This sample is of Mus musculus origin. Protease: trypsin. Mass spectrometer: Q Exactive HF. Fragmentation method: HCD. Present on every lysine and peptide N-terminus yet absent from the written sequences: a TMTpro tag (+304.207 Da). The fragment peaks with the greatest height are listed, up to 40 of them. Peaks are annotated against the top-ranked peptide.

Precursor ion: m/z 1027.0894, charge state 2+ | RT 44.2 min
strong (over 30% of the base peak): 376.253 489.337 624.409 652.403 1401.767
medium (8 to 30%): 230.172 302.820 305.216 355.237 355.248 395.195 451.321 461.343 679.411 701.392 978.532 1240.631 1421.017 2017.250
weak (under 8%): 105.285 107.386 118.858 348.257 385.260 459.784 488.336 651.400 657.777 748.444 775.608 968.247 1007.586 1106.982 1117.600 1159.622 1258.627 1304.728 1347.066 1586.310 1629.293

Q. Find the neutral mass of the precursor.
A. By the relation M = (m/z − 1.00728) × 2, M is 2052.164 Da.

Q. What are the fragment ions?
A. y(1) = 451.32; y(3) = 679.41; y(6) = 1007.59; y(9) = 1304.73; y(10) = 1401.77; y(10)^2 = 701.39; b(1) = 376.25; b(2) = 489.34; b(3) = 652.40; a(1) = 348.26; a(2) = 461.34; a(3) = 624.41; int PPAE = 395.20; intact tag = 305.22

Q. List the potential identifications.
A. ALYPPAESQLNNK
Est. probability: 0.99

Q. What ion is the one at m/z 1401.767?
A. Ion y(10) is the peak at m/z 1401.767: the last 10 residues (PPAESQLNNK), charge 1+.